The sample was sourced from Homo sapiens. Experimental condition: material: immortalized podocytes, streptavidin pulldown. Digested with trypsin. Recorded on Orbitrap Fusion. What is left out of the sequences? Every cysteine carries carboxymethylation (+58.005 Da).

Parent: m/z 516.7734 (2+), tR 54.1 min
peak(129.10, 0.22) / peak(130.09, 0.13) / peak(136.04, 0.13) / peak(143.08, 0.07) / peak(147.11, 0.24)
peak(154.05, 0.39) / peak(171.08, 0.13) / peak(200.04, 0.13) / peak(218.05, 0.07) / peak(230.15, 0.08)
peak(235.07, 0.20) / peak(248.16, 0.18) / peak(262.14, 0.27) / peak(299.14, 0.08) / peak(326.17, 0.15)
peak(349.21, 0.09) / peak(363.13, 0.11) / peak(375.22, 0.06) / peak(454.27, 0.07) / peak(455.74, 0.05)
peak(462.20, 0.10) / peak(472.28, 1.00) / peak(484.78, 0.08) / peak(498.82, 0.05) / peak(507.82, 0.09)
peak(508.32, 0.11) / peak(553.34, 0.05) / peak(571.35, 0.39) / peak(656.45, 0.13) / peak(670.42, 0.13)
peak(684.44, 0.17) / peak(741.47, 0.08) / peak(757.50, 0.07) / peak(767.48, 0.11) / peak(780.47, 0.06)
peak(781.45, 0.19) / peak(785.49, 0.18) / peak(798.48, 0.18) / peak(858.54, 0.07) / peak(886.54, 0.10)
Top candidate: SM(ox)QVVPLDK
Assignment confidence: 0.99
Chemical formula: C44H77N11O15S; Error: +0.1 ppm; Intensity explained: 62%; Backbone bonds with an ion: 7 of 8; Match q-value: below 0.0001; From protein: Guanine nucleotide-binding protein-like 3 (GNL3, Q9BVP2); Protein positions: 291-299; Organism: Homo sapiens; Precursor neutral mass: 1031.532 Da; Residues the ladder does not order: S1-M2
Interpreted peaks: 147.11 is y1, 262.14 is y2, 375.22 is y3, 472.28 is y4, 571.35 is y5, 670.42 is y6, 798.48 is y7, 235.07 is b2, 363.13 is b3, 462.20 is b4, 129.10 is y1-H2O, 130.09 is y1-NH3, 454.27 is y4-H2O, 553.34 is y5-H2O, 780.47 is y7-H2O, 781.45 is y7-NH3, 171.08 is b2-CH4SO, 299.14 is b3-CH4SO, 484.78 is precursor-CH4SO 2+, 326.17 is int. PLD
Further peaks fit a co-eluting peptide: RLLTSITTK (2+), giving 248.16 is y2, 349.21 is y3, 684.44 is b6, 785.49 is b7, 886.54 is b8